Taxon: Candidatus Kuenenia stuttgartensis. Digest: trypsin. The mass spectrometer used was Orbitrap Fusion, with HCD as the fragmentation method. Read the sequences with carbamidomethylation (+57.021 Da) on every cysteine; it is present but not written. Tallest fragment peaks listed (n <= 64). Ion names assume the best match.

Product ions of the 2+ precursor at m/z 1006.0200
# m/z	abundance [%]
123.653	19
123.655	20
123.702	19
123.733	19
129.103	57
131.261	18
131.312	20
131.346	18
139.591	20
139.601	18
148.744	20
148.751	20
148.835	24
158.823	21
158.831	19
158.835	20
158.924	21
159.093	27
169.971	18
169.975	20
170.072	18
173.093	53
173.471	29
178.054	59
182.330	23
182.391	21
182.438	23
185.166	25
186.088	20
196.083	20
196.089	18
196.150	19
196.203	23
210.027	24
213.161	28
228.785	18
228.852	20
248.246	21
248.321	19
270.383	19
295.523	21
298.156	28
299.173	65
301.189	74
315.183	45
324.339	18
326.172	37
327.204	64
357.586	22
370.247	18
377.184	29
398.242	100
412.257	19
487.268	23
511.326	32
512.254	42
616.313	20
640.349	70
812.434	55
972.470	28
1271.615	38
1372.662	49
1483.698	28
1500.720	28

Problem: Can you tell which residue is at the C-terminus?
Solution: G, that is, glycine.

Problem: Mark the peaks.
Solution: 173.093 (y2); 301.189 (y3); 487.268 (y4); 616.313 (y5); 812.434 (y7); 972.470 (y8); 1271.615 (y11); 1372.662 (y12); 1500.720 (y13); 213.161 (b2); 327.204 (b3); 398.242 (b4); 511.326 (b5); 1483.698 (y13-NH3); 185.166 (a2); 370.247 (a4); 299.173 (int LNA); 326.172 (int PVE); 412.257 (int LNAL); 512.254 (int PVEW); 640.349 (int PVEWK); 159.093 (imm. W)

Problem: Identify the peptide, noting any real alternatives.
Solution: {"VLNALQTGELCPVEWKPG": "99%"}

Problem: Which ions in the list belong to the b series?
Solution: b2, b3, b4 and b5.

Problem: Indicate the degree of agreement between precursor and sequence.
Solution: The calculated m/z comes out at 1006.0195, for an error of +0.5 ppm.